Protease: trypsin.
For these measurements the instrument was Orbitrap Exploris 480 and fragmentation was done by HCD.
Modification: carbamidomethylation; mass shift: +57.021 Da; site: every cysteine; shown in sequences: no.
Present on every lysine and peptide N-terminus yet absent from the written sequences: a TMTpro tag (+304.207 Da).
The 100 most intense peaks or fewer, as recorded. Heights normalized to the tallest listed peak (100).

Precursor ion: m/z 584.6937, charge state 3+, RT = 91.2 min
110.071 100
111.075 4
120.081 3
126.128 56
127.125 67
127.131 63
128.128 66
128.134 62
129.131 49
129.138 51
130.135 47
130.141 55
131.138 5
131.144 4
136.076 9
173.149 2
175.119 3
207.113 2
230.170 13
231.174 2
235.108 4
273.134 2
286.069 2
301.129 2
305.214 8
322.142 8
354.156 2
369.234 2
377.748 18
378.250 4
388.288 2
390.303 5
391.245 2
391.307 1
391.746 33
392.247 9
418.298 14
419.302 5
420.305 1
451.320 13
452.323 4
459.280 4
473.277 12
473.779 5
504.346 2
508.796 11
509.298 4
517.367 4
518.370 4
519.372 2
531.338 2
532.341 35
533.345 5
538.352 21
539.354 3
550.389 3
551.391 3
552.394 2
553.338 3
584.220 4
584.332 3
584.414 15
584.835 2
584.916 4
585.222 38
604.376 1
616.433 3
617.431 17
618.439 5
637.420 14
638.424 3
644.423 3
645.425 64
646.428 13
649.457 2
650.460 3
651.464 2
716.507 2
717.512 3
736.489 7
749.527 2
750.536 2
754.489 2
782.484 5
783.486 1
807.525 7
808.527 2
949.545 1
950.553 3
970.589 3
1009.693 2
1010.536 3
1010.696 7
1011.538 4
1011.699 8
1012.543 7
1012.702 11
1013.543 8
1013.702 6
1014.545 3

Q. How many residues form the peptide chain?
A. 10 amino acid residues.

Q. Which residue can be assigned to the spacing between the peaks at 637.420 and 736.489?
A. The residue matching the gap of 99.069 is valine (V), residue mass 99.068.

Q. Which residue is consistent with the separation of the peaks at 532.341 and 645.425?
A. It works out to 113.084, which fits leucine or isoleucine (L/I) (residue mass 113.084).

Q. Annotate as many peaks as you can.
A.
Imm-H	110.071
Imm-H 13C	111.075
tag reporter	126.128
tag reporter	127.125
tag reporter	127.131
tag reporter	128.128
tag reporter	128.134
tag reporter	129.131
tag reporter	129.138
tag reporter	130.135
tag reporter	130.141
tag reporter	131.138
tag reporter	131.144
Imm-Y	136.076
internal-YA-CO	207.113
internal-YA	235.108
internal-HY-CO	273.134
internal-HY	301.129
whole tag	305.214
a1	390.303
a1 13C	391.307
b4^2	391.746
b4^2 13C	392.247
b1	418.298
b1 13C	419.302
b1 13C2	420.305
y1	451.320
y1 13C	452.323
b5^2	473.277
b5^2 13C	473.779
a2	504.346
b6^2	508.796
b6^2 13C	509.298
b2	532.341
b2 13C	533.345
y2	538.352
y2 13C	539.354
a3	617.431
a3 13C	618.439
y3	637.420
y3 13C	638.424
b3	645.425
b3 13C	646.428
y4	736.489
a4	754.489
b4	782.484
b4 13C	783.486
y5	807.525
y5 13C	808.527
y6	970.589

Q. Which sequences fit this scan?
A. LNLHYAVVSK
Confidence in the match: 0.99

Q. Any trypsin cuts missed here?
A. Zero.

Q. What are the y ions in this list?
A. y1, y2, y3, y4, y5 and y6.